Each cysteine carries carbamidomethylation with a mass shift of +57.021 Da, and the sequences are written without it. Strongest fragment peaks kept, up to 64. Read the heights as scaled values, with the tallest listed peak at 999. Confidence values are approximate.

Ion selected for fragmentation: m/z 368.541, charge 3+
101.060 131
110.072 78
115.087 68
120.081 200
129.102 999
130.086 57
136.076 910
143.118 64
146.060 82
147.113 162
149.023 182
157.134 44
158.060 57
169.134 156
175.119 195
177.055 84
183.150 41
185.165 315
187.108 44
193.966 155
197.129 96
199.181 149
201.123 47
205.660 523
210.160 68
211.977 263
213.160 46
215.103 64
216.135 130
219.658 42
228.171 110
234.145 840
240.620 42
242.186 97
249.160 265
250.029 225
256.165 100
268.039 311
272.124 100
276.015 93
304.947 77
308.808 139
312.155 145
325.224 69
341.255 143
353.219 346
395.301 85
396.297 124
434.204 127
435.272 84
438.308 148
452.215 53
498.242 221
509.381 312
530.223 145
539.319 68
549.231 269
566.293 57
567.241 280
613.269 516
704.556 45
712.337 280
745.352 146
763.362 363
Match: IKVPVDW[Dioxidation]SK
Match probability: 90%
Modifications: dioxidation on W7; Molecular formula: C51H82N12O15; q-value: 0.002; Protein: Plastin-3 (PLS3, P13797); Organism: Homo sapiens; Order taken from the database: I1-K2
Marked peaks: 129.102: y1-H2O+ | 130.086: y1-NH3+ | 147.113: y1+ | 216.135: y2-H2O+ | 219.658: b4++ | 234.145: y2+ | 242.186: b2+ | 312.155: internal PVD | 325.224: internal KVP | 341.255: b3+ | 434.204: y3-H2O+ | 438.308: b4+ | 452.215: y3+ | 530.223: internal PVDW[Dioxidation] | 549.231: y4-H2O+ | 567.241: y4+ | 745.352: y6-H2O+ | 763.362: y6+

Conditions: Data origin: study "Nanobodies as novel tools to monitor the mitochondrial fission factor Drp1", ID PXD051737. The sample analysed here came from Homo sapiens. Enzyme: trypsin. The measurements were made on Q Exactive HF. Processing: isotope clusters collapsed and converted to charge 1; other peaks left as measured.